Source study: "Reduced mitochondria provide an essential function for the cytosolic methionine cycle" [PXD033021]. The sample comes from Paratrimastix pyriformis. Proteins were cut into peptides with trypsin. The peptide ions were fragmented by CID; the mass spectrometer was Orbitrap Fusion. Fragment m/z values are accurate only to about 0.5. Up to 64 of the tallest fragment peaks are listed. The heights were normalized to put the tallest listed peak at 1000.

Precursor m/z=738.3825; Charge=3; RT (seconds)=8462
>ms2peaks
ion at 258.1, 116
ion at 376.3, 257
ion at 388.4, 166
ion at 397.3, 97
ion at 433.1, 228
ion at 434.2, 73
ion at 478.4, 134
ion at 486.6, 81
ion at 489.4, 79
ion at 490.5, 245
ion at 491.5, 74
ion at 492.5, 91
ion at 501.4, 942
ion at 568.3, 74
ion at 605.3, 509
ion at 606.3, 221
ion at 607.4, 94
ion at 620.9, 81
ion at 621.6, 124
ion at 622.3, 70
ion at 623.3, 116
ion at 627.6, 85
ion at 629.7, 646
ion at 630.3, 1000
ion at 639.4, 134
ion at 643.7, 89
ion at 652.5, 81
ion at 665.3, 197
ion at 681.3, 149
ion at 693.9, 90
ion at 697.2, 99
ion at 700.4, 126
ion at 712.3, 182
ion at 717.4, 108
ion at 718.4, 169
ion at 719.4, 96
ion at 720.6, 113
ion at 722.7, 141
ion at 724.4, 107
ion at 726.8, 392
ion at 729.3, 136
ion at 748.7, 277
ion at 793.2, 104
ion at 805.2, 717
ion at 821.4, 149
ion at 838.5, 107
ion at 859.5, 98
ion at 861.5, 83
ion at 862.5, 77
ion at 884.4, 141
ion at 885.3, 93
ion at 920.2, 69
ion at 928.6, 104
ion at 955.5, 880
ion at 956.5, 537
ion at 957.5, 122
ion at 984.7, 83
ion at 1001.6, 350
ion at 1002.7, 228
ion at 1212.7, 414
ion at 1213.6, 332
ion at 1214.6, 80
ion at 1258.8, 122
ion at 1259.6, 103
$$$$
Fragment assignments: 376.3 [y(1)+ +K[TMT6plex]], 490.5 [y(2)+ +N], 605.3 [y(3)+ +D], 718.4 [y(4)+ +L], 1001.6 [y(6)+ +PW], 501.4 [y(6)++], 1258.8 [y(8)+ +PC[Carbamidomethyl]], 629.7 [y(8)++], 665.3 [y(9)++ +A], 623.3 [b(3)+ +[TMT6plex]-FFV], 724.4 [b(4)+ +T], 884.4 [b(5)+ +C[Carbamidomethyl]], 955.5 [b(6)+ +A], 1212.7 [b(8)+ +PC[Carbamidomethyl]], 748.7 [b(10)++ +PW], 805.2 [b(11)++ +L], 700.4 [y(4)-H2O+], 491.5 [y(2)+ 13C], 606.3 [y(3)+ 13C], 719.4 [y(4)+ 13C], 885.3 [b(5)+ 13C], 956.5 [b(6)+ 13C], 1002.7 [y(6)+ 13C], 1213.6 [b(8)+ 13C], 1259.6 [y(8)+ 13C]
Suggested sequence: [TMT6plex]-FFVTC[Carbamidomethyl]APC[Carbamidomethyl]PWLDNK[TMT6plex] (prob. 0.99)
Precursor error: +1.9 ppm
Backbone bonds with an ion: 9 of 13
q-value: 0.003
Protein match: Peptidyl-prolyl cis-trans isomerase (PAPYR_9188, A0ABQ8UCK2)
Taxon: Paratrimastix pyriformis
Cleavage: one end was not made by the enzyme